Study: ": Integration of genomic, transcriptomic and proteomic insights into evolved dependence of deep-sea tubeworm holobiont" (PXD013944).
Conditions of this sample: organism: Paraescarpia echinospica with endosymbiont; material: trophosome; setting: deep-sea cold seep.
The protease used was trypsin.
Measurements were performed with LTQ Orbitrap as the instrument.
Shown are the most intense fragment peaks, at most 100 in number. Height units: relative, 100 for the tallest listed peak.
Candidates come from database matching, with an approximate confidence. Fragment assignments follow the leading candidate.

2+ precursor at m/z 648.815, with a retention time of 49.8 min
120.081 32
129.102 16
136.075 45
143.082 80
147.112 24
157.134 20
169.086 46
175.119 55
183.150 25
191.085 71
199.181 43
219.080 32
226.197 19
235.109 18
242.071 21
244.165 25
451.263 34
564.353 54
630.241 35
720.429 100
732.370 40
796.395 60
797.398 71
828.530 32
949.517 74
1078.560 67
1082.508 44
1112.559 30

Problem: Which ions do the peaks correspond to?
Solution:
- y1, 175.119
- y3, 451.263
- y4, 564.353
- y6, 720.429
- y8, 949.517
- y9, 1078.560
- b2, 219.080
- a2, 191.085
- imm(Y), 136.075

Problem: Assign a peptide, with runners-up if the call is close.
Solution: SMENDGVIYLR - 99%

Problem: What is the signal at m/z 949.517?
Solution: m/z 949.517 represents y8, namely the last 8 residues (NDGVIYLR), charge 1+.

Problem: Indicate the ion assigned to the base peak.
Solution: The ion y6 gives the peak at m/z 720.429; it corresponds to the last 6 residues (GVIYLR), charge 1+.

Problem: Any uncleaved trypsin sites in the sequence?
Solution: No, none.

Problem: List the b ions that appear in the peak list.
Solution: b2.